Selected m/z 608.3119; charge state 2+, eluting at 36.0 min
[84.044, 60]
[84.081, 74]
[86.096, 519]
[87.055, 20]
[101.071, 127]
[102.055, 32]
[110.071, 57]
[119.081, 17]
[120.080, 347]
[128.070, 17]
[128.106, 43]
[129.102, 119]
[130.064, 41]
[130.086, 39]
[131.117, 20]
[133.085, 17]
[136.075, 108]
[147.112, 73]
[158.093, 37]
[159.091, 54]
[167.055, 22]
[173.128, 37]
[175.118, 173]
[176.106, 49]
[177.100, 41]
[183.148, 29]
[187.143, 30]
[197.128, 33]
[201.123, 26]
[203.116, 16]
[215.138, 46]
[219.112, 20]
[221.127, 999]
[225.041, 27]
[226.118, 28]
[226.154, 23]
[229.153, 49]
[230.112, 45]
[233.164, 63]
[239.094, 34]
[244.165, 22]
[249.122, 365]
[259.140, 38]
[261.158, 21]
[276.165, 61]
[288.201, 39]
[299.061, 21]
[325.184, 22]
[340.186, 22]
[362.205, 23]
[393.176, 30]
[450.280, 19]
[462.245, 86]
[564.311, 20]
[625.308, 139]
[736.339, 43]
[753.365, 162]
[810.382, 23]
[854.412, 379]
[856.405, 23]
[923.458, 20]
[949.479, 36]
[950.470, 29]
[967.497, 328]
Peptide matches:
1) TFLTQYWTR (prob. 99%)
Formula: C58H82N14O15
Error: +0.7 ppm
Explained intensity: 79%
Bond coverage: 7 of 8
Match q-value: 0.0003
From protein: Cell division control protein 25 (CDC25, P04821)
Residues: 1202-1210
Neutral mass: 1214.609 Da
Residues whose order the peaks leave open: T1-F2
Peaks accounted for: Q-NH3 immonium at 84.044 | L/I immonium at 86.096 | Q immonium at 101.071 | F immonium at 120.080 | Y immonium at 136.075 | y1-NH3+ at 158.093 | W immonium at 159.091 | y1+ at 175.118 | internal LT-CO at 187.143 | internal LT-H2O at 197.128 | internal LT at 215.138 | a2+ at 221.127 | internal TQ at 230.112 | internal FL-CO at 233.164 | b2+ at 249.122 | y2-NH3+ at 259.140 | internal FL at 261.158 | y2+ at 276.165 | b3+ at 362.205 | internal TQY at 393.176 | y3+ at 462.245 | y4+ at 625.308 | y5-NH3+ at 736.339 | y5+ at 753.365 | y6+ at 854.412 | y7-H2O+ at 949.479 | y7-NH3+ at 950.470 | y7+ at 967.497

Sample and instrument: Sample origin: Saccharomyces cerevisiae. Conditions of this sample: material: purified Dot1p protein (gel band). The enzyme used for digestion was trypsin. MS/MS acquired on Q Exactive HF.